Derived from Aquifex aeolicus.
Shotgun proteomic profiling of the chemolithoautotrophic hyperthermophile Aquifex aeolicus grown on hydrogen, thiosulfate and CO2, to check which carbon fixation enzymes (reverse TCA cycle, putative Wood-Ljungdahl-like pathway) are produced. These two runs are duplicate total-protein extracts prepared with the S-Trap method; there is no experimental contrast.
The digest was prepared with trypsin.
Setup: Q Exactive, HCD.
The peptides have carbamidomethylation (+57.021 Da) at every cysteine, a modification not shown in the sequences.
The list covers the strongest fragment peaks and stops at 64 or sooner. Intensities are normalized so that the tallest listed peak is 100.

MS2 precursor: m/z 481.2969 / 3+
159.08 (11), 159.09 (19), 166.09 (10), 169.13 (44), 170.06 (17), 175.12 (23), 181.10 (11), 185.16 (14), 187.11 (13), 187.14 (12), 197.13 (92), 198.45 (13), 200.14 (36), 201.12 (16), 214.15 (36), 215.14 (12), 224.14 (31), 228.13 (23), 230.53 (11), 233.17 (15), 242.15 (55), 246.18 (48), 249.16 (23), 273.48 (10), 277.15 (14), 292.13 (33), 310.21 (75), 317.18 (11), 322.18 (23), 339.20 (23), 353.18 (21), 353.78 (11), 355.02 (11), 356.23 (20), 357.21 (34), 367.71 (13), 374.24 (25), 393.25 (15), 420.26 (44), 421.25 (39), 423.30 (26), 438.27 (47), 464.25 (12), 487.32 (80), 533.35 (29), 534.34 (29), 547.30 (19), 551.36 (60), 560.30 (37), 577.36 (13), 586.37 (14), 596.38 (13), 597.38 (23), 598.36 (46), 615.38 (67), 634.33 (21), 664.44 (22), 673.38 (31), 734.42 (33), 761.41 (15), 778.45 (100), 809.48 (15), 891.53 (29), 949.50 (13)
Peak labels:
y2 +VK: 246.18
y3 +Q: 374.24
y4 +I: 487.32
y5 +Q: 615.38
y6 +Y: 778.45
y7 +L: 891.53
b2 +QL: 242.15
b3 +P: 339.20
b4 +V: 438.27
b5 +I: 551.36
b6 +L: 664.44
y3-H2O: 356.23
y3-NH3: 357.21
y5-NH3: 598.36
y6-NH3: 761.41
b2-H2O: 224.14
b3-NH3: 322.18
b4-H2O: 420.26
b4-NH3: 421.25
b5-H2O: 533.35
a2: 214.15
int(PV-CO): 169.13
int(PV): 197.13
int(QV-CO): 200.14
int(QV): 228.13
int(YQ): 292.13
int(LPV): 310.21
int(LPVI): 423.30
Match: QLPVILYQIQVK, 0.99
Modifications: none
Formula: C69H116N16O17
Calculated mass: 1440.8704 Da
Precursor mass error: -1.1 ppm
Bonds covered: 9 of 11
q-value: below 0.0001
Protein match: Proline--tRNA ligase (proS, O66690)
Residues: 127-138